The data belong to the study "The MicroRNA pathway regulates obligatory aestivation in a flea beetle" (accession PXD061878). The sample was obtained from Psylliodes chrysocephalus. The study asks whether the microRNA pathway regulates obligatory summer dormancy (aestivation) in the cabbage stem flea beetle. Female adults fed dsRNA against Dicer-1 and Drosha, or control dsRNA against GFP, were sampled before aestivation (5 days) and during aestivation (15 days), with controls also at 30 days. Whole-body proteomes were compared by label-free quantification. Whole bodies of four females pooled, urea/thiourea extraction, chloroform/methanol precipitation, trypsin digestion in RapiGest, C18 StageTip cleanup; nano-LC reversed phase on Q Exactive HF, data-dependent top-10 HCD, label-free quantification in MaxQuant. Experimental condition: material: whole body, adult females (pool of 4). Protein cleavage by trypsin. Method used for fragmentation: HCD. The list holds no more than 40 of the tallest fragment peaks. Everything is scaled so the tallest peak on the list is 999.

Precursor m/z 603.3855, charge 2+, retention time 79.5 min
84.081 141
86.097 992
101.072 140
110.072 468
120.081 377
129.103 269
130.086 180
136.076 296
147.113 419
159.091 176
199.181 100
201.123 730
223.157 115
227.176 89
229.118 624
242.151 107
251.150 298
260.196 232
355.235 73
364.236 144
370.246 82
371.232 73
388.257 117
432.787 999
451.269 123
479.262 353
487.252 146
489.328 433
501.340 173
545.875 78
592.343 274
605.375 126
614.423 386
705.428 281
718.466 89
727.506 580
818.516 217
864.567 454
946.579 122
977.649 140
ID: DILHLLLQLK [99%]
Mods: none | Chemical formula: C57H100N14O14 | Explained intensity: 89% | Bonds covered: 9 of 9 | Source protein: Cytochrome P450 (PSYICH_LOCUS5202, A0A9P0CKY4)
Peak identities:
84.081 141 imm K-NH3
86.097 992 imm L/I
101.072 140 imm Q
110.072 468 imm H
120.081 377 ?
129.103 269 y1-H2O
130.086 180 y1-NH3
136.076 296 ?
147.113 419 y1
159.091 176 ?
199.181 100 internal-IL-CO
201.123 730 a2
223.157 115 internal-LH-CO
227.176 89 internal-IL
229.118 624 b2
242.151 107 internal-LQ
251.150 298 internal-LH
260.196 232 y2
355.235 73 internal-LLQ
364.236 144 internal-ILH
370.246 82 y3-H2O
371.232 73 y3-NH3
388.257 117 y3
432.787 999 y7++
451.269 123 a4
479.262 353 b4
487.252 146 ?
489.328 433 y8++
501.340 173 y4
545.875 78 y9++
592.343 274 b5
605.375 126 ?
614.423 386 y5
705.428 281 b6
718.466 89 ?
727.506 580 y6
818.516 217 b7
864.567 454 y7
946.579 122 b8
977.649 140 y8